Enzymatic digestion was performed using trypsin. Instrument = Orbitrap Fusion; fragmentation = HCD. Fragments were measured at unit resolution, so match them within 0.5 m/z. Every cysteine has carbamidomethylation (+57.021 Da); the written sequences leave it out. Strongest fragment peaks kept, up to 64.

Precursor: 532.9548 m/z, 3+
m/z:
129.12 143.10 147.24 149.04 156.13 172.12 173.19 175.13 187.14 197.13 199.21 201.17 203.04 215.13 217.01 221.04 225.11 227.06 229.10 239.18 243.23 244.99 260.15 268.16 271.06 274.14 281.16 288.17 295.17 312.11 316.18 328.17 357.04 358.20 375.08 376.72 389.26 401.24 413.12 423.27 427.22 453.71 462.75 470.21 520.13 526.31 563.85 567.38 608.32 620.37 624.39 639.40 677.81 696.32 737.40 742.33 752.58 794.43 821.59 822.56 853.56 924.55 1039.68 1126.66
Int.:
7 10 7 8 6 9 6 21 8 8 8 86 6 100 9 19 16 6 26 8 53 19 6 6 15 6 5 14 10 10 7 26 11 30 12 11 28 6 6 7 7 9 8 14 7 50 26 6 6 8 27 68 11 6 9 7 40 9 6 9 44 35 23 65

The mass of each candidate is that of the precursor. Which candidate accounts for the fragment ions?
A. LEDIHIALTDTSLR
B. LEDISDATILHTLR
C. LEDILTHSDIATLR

(B)

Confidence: very high, 99%
Annotated peaks:
a2 215.13
y5 639.40
y10 1126.66
b2 243.23
y4 526.31
y7 853.56
y6 752.58
y8 924.55
b3 358.20
y3 389.26
y10(2+) 563.85
y9 1039.68
y1 175.13
b2-H2O 225.11
y2 288.17
y12(2+) 677.81
y8(2+) 462.75
y11(2+) 620.37
y7(2+) 427.22
b8(2+) 423.27
y13(2+) 742.33